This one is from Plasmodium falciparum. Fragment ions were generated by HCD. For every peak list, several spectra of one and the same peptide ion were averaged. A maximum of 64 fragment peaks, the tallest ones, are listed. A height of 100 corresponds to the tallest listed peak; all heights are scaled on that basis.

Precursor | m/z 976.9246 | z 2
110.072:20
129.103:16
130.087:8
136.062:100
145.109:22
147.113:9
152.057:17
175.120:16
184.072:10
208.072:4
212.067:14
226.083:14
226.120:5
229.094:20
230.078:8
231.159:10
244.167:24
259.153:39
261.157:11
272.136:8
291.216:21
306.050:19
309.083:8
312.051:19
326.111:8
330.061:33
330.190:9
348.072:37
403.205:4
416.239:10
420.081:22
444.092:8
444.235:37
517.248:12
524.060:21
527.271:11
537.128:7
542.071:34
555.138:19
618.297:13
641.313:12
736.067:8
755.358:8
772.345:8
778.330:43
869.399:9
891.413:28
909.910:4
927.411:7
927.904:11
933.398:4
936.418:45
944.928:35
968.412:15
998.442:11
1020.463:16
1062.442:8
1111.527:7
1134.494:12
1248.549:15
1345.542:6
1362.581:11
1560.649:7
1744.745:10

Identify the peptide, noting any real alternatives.
[iTRAQ4plex]-NANM[Oxidation]NNNEIC[Carbamidomethyl]TNNNR
Certainty: near certain, 99%

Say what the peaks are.
145.109 tag ion, 175.120 y1, 231.159 a1, 259.153 b1, 272.136 y2-NH3, 330.190 b2, 403.205 y3, 416.239 a3, 444.235 b3, 517.248 y4, 527.271 b4-CH4SO, 618.297 y5, 641.313 b5-CH4SO, 755.358 b6-CH4SO, 778.330 y6, 869.399 b7-CH4SO, 891.413 y7, 933.398 b7, 944.928 p-CH4SO++, 968.412 p-NH3++, 998.442 b8-CH4SO, 1020.463 y8, 1062.442 b8, 1111.527 b9-CH4SO, 1134.494 y9, 1248.549 y10, 1345.542 y11-NH3, 1362.581 y11

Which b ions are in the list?
b1, b2, b3, b7 and b8.

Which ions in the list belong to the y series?
y1, y3, y4, y5, y6, y7, y8, y9, y10 and y11.